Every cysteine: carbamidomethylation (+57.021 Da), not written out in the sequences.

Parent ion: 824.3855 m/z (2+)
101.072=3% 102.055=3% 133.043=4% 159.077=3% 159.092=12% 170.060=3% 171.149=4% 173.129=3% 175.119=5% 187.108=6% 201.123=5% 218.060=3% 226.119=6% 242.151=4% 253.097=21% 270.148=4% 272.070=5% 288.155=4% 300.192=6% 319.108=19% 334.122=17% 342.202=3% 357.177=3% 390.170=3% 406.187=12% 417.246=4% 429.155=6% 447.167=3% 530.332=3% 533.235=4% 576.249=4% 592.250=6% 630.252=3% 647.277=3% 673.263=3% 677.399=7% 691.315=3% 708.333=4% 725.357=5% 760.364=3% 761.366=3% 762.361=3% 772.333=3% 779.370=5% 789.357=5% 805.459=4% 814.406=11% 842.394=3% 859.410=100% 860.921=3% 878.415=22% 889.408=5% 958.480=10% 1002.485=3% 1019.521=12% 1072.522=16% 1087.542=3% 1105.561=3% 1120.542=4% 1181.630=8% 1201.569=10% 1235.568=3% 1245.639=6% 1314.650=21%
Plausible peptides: {"WM(+15.99)LENVPAVADACR": 0.99}
Formula: C70H110N20O22S2 | Precursor error: +1.2 ppm | Explained intensity: 52% | Cleavages seen: 10 of 13 | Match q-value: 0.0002 | From protein: Glycerol kinase, glycosomal (GK, Q9NJP9) | Taxon: Trypanosoma brucei | Observed mass: 1646.756 Da | Order not shown by the fragments: W1-M2, A10-D11, A12-C13
Peak annotations:
102.055	imm. E
133.043	imm. C(cam)
159.092	imm. W
175.119	y_1+
242.151	AVA internal
334.122	b_2+
357.177	LEN internal
390.170	M(+15.99)LE internal
406.187	y_3+
576.249	b_4+
592.250	y_5+
673.263	b_5-NH3+
691.315	y_6+
761.366	a_6+
762.361	y_7+
772.333	b_6-NH3+
789.357	b_6+
842.394	y_8-NH3+
859.410	y_8+
958.480	y_9+
1072.522	y_10+
1201.569	y_11+
1314.650	y_12+

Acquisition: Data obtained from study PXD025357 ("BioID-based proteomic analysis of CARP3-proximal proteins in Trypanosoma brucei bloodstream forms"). Taxonomy: Trypanosoma brucei. The sample: material: cells; time: bloodstream form. Digestion protease: trypsin. The instrument was Q Exactive. Charge deconvolution was applied to those fragments whose charge was readable.